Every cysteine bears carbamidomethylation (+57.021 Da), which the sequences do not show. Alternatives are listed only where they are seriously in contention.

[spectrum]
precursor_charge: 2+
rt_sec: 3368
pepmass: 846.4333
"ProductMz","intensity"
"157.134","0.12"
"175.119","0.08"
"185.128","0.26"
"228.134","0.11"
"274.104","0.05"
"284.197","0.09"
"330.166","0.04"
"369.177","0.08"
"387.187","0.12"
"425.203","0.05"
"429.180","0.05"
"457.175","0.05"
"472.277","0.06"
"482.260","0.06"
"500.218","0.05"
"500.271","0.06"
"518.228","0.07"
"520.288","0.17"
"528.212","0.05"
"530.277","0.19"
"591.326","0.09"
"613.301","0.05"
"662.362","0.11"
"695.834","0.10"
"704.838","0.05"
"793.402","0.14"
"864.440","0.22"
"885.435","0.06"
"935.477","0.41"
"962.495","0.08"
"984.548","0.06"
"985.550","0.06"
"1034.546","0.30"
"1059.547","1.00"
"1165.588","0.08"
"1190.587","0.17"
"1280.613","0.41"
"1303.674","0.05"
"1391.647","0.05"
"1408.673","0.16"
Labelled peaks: y9 at 935.48, y12 at 1280.61, y10 at 1034.55, b2 at 185.13, y8 at 864.44, y4 at 520.29, y13 at 1408.67, y7 at 793.40, a2 at 157.13, y6 at 662.36, VQ internal at 228.13, y13-H2O²⁺ at 695.83, y5 at 591.33, b3 at 284.20, y1 at 175.12, y11 at 1165.59, y13-NH3 at 1391.65, y13²⁺ at 704.84
Best match: ALVQN[Deamidated]MVAAMAAPTFR
Estimated confidence: 99%
Next best: none
PTMs: deamidation on N5
Chemical formula: C74H122N20O21S2
Precursor error: -0.8 ppm
Matched intensity: 54%
Backbone bonds with an ion: 12 of 15
Protein match: Dihydrolipoamide acetyltransferase component of pyruvate dehydrogenase complex (odhB, P74510)
Taxon: Synechocystis sp.
Neutral mass: 1690.852 Da

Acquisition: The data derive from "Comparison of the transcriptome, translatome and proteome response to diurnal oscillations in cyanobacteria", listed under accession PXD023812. The sample material stems from Synechocystis sp. PCC 6803 substr. GT-I. Experimental condition: strain: PCC 6803 substrain GT-I; material: cells; medium: BG-11; setting: turbidostat photobioreactor, artificial day-night light regime, 7% CO2. enzyme=trypsin. Mass spectrometer: Q Exactive HF. Fragmentation method: HCD.